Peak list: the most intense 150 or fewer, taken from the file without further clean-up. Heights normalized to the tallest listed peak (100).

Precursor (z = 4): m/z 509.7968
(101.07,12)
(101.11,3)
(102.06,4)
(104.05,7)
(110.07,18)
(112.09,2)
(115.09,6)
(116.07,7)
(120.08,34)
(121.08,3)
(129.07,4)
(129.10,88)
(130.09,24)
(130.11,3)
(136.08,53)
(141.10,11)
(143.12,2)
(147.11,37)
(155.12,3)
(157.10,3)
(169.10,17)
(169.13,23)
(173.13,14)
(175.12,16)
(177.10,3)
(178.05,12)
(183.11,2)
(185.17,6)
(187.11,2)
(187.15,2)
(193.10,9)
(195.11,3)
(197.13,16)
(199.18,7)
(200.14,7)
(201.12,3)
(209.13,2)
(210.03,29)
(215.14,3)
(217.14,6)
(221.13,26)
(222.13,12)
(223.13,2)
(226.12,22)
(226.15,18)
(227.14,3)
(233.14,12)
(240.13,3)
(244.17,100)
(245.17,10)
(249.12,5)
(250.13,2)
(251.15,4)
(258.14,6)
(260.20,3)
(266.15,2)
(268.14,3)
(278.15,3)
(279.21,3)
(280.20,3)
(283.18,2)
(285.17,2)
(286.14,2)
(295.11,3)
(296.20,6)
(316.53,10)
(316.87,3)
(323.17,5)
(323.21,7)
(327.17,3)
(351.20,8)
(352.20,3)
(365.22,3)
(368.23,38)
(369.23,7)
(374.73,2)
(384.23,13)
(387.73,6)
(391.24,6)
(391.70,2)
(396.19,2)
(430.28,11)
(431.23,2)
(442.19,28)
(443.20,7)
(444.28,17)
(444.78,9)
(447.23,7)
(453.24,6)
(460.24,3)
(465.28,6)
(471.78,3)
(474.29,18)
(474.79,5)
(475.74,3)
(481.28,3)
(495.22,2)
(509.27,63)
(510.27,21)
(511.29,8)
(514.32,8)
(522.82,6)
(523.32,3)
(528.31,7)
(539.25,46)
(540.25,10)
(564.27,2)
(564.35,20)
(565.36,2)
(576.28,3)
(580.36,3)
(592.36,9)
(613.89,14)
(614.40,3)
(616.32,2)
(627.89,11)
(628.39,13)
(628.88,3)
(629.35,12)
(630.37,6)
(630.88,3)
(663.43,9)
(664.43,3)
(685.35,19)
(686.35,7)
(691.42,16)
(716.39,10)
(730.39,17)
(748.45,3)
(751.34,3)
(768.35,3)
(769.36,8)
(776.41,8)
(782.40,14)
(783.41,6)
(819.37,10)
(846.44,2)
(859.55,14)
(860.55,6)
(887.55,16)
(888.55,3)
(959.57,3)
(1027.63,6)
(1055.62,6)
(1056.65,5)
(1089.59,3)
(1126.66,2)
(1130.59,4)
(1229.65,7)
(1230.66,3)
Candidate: KAPAPVVQRPPLPPQTDPK (99%)
Mods: none | Molecular formula: C93H154N26O25 | Mass error: +0.1 ppm | Intensity explained: 45% | Cleavages seen: 12 of 18 | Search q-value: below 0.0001 | Protein match: Eukaryotic translation initiation factor 2 subunit gamma (NCU02810, Q7SEK4) | Location: 45-63 | Organism: Neurospora crassa | Measured neutral mass: 2035.158 Da
Peak identities: y2 (244.17), y1-H2O (129.10), internal PPQTD (539.25), b4 (368.23), y1 (147.11), internal PQTD (442.19), y1-NH3 (130.09), b6 (564.35), y6 (685.35), b9^2 (474.29), y2-H2O (226.15), y7 (782.40), b12^2 isotope (628.39), internal VQR (384.23), imm(Q) (101.07), b5^2 (233.14), b12^2 (627.89), internal PPQTD isotope (540.25), y2 isotope (245.17), b9^3 (316.53), b7 (663.43), b4-NH3 (351.20), internal PQTD isotope (443.20), y6 isotope (686.35), b2 (200.14), b7-H2O^2 (323.21), internal PVV (296.20), b8-NH3^2 (387.73), b5 (465.28), y7 isotope (783.41), b10^2 (522.82), internal PPLPPQ (630.37), b9^2 isotope (474.79), internal PPQ (323.17), y1-H2O isotope (130.11), internal PVVQR (580.36), a1 (101.11), b7 isotope (664.43), internal PAPV (365.22), internal PQT (327.17), internal APA (240.13), b9^3 isotope (316.87), b10^2 isotope (523.32), y10 (1089.59), y4 (460.24), y2-NH3 (227.14), y5-NH3^2 (286.14), internal PAP (266.15), b2-NH3 (183.11), b6 isotope (565.36), y7^2 (391.70), imm(R-NH3) (112.09)

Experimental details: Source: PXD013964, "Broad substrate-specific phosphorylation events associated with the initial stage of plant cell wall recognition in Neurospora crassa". Taxon: Neurospora crassa. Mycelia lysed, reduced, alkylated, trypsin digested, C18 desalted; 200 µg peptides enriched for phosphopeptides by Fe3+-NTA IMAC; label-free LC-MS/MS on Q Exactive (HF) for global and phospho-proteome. Sample conditions: strain: FGSC 2489; genotype: wild type; medium: Vogel's salts, pre-grown on 2% sucrose; treatment: D-galacturonic acid + L-rhamnose; dose: 1 mM each; time: 2 minute. Cleavage enzyme: trypsin.